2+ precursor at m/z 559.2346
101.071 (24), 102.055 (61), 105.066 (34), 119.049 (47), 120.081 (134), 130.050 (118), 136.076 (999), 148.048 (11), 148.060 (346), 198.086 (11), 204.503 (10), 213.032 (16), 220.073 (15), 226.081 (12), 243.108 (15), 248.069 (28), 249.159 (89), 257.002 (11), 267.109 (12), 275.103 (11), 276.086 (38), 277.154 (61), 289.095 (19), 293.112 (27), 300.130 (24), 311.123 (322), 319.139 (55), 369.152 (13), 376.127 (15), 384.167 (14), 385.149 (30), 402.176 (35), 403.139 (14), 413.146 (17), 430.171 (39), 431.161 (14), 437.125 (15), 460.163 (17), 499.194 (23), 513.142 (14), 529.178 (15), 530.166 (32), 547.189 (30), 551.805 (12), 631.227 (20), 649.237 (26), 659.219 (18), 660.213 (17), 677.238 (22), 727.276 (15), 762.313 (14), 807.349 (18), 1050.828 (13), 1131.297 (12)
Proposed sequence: SC(cam)QNGFLYE (firm)
Elemental formula: C48H68N12O17S; Monoisotopic mass: 1116.4546 Da; Matched intensity: 81%; From protein: Nucleoside diphosphate kinase (NDKA, B5XCJ8); Taxon: Salmo salar; Observed mass: 1116.455 Da
Fragment annotation:
101.071 24 imm. Q
102.055 61 imm. E
105.066 34 ?
119.049 47 ?
120.081 134 imm. F
130.050 118 y_1-H2O
136.076 999 imm. Y
148.048 11 ?
148.060 346 y_1
198.086 11 ?
204.503 10 ?
213.032 16 ?
220.073 15 a_2
226.081 12 ?
243.108 15 int(QN)
248.069 28 b_2
249.159 89 int(LY-CO)
257.002 11 ?
267.109 12 ?
275.103 11 ?
276.086 38 ?
277.154 61 int(LY)
289.095 19 int(C(cam)Q)
293.112 27 y_2-H2O
300.130 24 int(QNG)
311.123 322 y_2
319.139 55 int(NGF)
369.152 13 ?
376.127 15 b_3
384.167 14 ?
385.149 30 ?
402.176 35 ?
403.139 14 int(C(cam)QN)
413.146 17 ?
430.171 39 ?
431.161 14 ?
437.125 15 ?
460.163 17 int(C(cam)QNG)
499.194 23 ?
513.142 14 ?
529.178 15 b_5-H2O
530.166 32 b_5-NH3
547.189 30 b_5
551.805 12 ?
631.227 20 ?
649.237 26 ?
659.219 18 ?
660.213 17 ?
677.238 22 b_6-NH3
727.276 15 ?
762.313 14 ?
807.349 18 b_7
1050.828 13 ?
1131.297 12 ?

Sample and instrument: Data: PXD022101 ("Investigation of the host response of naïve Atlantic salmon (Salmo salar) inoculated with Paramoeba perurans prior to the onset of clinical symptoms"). Species: Salmo salar. Conditions of this sample: material: blood serum. Digest: trypsin. Measured on Q Exactive (HCD).